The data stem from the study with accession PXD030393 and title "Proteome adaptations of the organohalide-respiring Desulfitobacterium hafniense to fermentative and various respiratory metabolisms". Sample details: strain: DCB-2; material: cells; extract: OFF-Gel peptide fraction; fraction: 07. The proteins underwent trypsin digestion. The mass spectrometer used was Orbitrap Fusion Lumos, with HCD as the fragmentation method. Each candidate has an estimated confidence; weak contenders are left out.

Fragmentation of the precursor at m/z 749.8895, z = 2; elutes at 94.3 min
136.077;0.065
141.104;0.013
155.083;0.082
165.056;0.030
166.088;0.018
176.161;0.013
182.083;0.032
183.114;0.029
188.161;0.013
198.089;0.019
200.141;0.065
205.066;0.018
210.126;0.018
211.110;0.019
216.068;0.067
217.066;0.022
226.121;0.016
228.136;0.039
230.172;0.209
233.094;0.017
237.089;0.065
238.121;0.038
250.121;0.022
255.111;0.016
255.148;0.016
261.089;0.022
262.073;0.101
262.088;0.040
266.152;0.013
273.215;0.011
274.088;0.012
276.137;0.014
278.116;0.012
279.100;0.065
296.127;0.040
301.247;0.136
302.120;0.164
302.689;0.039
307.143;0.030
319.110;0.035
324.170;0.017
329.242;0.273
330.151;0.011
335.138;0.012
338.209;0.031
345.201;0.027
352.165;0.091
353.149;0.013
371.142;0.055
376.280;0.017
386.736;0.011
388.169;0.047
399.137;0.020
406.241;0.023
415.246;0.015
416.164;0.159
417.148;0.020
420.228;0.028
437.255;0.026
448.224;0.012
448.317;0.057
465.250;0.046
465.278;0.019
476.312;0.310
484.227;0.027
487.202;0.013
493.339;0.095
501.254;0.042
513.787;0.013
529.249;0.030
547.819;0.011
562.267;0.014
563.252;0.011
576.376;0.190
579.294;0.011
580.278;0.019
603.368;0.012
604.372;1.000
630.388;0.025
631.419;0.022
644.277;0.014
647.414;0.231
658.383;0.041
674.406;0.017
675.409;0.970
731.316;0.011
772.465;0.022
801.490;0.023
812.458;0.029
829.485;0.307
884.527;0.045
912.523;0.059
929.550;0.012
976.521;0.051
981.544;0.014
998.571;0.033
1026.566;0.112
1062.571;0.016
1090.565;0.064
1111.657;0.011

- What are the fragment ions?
  604.372: b3, 675.409: b4, 476.312: b2, 829.485: b6, 329.242: b1, 647.414: a4, 230.172: intact tag, 576.376: a3, 302.120: internal PGM[+15.9949], 416.164: internal PGM[+15.9949]N, 301.247: a1, 1026.566: b8-CH4SO, 155.083: internal PG, 279.100: y2-NH3, 136.077: immonium Y, 200.141: internal NI-CO, 1090.565: b8, 912.523: b7-CH4SO, 448.317: a2, 976.521: b7, 658.383: b4-NH3, 296.127: y2, 262.088: internal M[+15.9949]N, 228.136: internal NI, 319.110: internal GM[+15.9949]N, 182.083: y1, 529.249: internal PGM[+15.9949]NI, 812.458: b6-NH3, 801.490: a6, 772.465: b5, 205.066: internal GM[+15.9949], 226.121: internal APG, 1062.571: a8, 276.137: internal FQ, 278.116: y2-H2O

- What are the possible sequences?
  1. [+229.1629]-VFQAPGM[+15.9949]NINY	very strong

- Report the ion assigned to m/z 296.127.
  The signal at m/z 296.127 corresponds to y2, namely the last 2 residues (NY), charge 1+.

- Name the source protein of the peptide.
  4-phytase (Dhaf_0453, B8G1Z7), residues 280 to 290.

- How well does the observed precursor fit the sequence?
  Calculated m/z: 749.8817; error: +10.4 ppm.

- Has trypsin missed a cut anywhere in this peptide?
  None present.